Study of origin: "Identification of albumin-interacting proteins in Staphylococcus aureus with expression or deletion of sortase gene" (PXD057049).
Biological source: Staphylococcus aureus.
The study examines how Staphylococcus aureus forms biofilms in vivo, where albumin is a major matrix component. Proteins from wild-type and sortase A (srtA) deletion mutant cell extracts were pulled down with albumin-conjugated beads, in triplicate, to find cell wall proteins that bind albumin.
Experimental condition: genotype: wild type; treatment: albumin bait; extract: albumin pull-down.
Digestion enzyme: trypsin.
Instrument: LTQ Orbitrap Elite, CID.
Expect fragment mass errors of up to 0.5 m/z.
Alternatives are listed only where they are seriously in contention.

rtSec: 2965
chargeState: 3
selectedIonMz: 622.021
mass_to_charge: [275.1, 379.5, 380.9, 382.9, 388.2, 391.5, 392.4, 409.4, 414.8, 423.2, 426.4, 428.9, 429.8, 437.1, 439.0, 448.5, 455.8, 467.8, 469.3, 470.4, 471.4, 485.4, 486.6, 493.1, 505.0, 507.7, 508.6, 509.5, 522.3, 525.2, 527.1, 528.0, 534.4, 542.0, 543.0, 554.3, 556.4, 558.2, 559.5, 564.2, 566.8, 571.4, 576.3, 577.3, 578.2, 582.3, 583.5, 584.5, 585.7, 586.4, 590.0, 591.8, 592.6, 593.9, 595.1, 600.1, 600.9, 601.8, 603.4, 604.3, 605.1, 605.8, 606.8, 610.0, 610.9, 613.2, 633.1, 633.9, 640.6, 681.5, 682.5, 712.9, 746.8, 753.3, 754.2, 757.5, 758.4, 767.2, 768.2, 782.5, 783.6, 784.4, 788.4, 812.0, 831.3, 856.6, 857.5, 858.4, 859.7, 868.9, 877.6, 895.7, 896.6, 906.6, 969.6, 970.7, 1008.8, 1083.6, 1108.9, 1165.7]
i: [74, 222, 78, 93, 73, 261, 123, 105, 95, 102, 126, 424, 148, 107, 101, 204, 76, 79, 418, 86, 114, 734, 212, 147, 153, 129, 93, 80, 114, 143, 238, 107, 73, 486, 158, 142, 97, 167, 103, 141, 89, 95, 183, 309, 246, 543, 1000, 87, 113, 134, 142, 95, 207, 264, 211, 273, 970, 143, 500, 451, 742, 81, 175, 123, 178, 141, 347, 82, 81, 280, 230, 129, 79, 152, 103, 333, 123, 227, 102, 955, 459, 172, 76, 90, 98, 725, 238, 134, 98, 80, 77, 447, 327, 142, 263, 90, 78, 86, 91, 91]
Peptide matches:
#1 M(+15.99)GRPAVEVILTVLHAGGK 99%
Mods: oxidation on M1
Monoisotopic mass: 1863.0400 Da
Cleavages seen: 8 of 17
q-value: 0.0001
Observed mass: 1863.041 Da
Order taken from the database: M1-E7, A15-K18
Assigned peaks:
y5: 469.3
y6: 582.3
y7: 681.5
y8: 782.5
y9: 895.7
y9^2: 448.5
y10: 1008.8
y10^2: 505.0
b7: 757.5
b7^2: 379.5
b8: 856.6
b8^2: 428.9
b9: 969.6
b9^2: 485.4
b10^2: 542.0
b11^2: 592.6
b14^2: 767.2
y9-H2O: 877.6
b11-H2O: 1165.7
b11-H2O^2: 583.5
b12-H2O^2: 633.1
y5 iso1: 470.4
b7 iso1: 758.4
y8 iso1: 783.6
b8 iso1: 857.5
y9 iso1: 896.6
b9 iso1: 970.7